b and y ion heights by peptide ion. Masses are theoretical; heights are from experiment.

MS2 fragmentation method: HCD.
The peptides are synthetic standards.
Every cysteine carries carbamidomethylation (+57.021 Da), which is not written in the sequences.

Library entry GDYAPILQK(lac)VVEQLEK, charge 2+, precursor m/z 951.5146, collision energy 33
147.11	15	y1
173.06	5	b2
276.16	16	y2
336.12	100	b3
389.24	15	y3
407.16	18	b4
504.21	13	b5
517.30	22	y4
586.83	2	y9^2
617.29	8	b6
643.37	3	y10^2
646.34	40	y5
730.38	5	b7
745.41	45	y6
748.44	38	y12^2
783.96	3	y13^2
844.48	50	y7
858.44	1	b8
1044.59	57	y8
1058.55	3	b9
1157.62	2	b10
1172.65	50	y9
1285.74	73	y10
1398.82	11	y11
1495.87	88	y12
1566.91	3	y13

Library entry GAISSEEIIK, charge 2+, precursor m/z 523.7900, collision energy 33
129.07	8	b2
147.11	25	y1
242.15	21	b3
260.20	14	y2
329.18	4	b4
373.28	8	y3
502.32	8	y4
631.37	5	y5
718.40	36	y6
805.43	100	y7
918.51	12	y8

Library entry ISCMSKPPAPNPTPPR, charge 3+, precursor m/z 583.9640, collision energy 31
136.59	2	y2^2
175.12	39	y1
201.12	42	b2
272.17	6	y2
284.17	60	y5^2
341.19	9	y6^2
354.16	6	b6^2
361.15	10	b3
369.22	30	y3
389.71	14	y7^2
470.27	26	y4
522.29	41	y10^2
567.32	100	y5
586.33	6	y11^2
629.85	8	y12^2
681.37	14	y6
691.33	5	b13^2
695.37	6	y13^2
775.38	16	y14^2
778.42	24	y7
818.90	6	y15^2
946.51	12	y9
972.46	5	b9
1043.56	41	y10
1183.56	5	b11

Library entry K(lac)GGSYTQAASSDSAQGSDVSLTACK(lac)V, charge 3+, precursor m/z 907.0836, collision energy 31
118.09	10	y1
258.14	9	b2
315.17	7	b3
318.20	100	y2
325.66	5	y5^2
397.69	5	b7^2
433.21	60	b8^2
468.72	7	b9^2
478.23	5	y3
512.24	40	b10^2
555.76	5	b11^2
565.26	11	b5
613.27	25	b12^2
650.32	8	y5
656.79	11	b13^2
666.31	34	b6
784.84	10	b16^2
794.37	33	b7
828.36	8	b17^2
850.43	4	y7
865.41	24	b8
927.92	27	y18^2
936.44	49	b9
1023.47	14	b10
1035.47	9	b21^2
1085.99	5	b22^2
1110.51	2	b11
1121.51	3	b23^2
1225.53	2	b12
1260.06	2	y25^2
1312.57	13	b13
1336.64	3	y12
1383.60	6	b14
1655.71	4	b17
1770.74	6	b18